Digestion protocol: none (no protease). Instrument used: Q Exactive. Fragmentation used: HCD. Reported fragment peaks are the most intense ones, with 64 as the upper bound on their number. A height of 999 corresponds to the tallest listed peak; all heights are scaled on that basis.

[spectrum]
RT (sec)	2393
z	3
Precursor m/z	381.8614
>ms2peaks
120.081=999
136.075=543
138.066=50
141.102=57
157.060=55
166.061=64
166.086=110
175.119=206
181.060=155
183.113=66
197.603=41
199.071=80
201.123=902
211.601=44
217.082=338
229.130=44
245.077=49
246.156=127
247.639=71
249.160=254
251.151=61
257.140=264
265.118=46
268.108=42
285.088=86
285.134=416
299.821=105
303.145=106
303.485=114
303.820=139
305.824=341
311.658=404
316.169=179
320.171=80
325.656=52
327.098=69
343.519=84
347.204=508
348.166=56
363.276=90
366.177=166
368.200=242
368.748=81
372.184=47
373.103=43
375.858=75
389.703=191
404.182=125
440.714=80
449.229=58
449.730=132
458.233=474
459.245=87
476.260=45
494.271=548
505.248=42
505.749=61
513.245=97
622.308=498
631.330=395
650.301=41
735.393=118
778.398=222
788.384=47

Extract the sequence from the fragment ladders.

Precursor (3+) at m/z 381.8614: neutral mass 1142.562 Da.

y ladder from the C-terminus, baseline water + proton = 19.018:
y1 175.119: +156.101 = R
y2 246.156: +71.037 = A
y3 347.204: +101.048 = T
y4 494.271: +147.067 = F
y5 631.330: +137.059 = H
y6 778.398: +147.068 = F
From the last y ion to the intact peptide (MH+): 365.17 = an unresolved gap

b ions in order from the N-terminus, measured from a proton (1.007):
b? 366.177: +365.170 = an unresolved gap
b? 513.245: +147.068 = F
b? 650.301: +137.056 = H

These singly charged ions give only part of the sequence: <gap 365.170>FHFTAR.

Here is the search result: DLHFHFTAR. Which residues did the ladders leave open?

365.170: DLH, 365.170 by calculation
Peptide mass: 1142.562 Da (calculated).

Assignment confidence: secure
Assigned peaks: [(120.08, "F immonium"), (175.12, "y1+"), (201.12, "a2+"), (229.13, "y2-NH3+"), (246.16, "y2+"), (247.64, "y4++"), (251.15, "int LH"), (257.14, "int HF-CO"), (285.13, "int HF"), (305.82, "y7+++"), (316.17, "y5++"), (325.66, "b5++"), (343.52, "y8+++"), (347.20, "y3+"), (348.17, "b3-H2O+"), (366.18, "b3+"), (375.86, "prec-H2O+++"), (389.70, "y6++"), (449.23, "y7-H2O++"), (458.23, "y7++"), (476.26, "y4-H2O+"), (494.27, "y4+"), (513.25, "b4+"), (622.31, "a5+"), (631.33, "y5+"), (650.30, "b5+"), (778.40, "y6+")]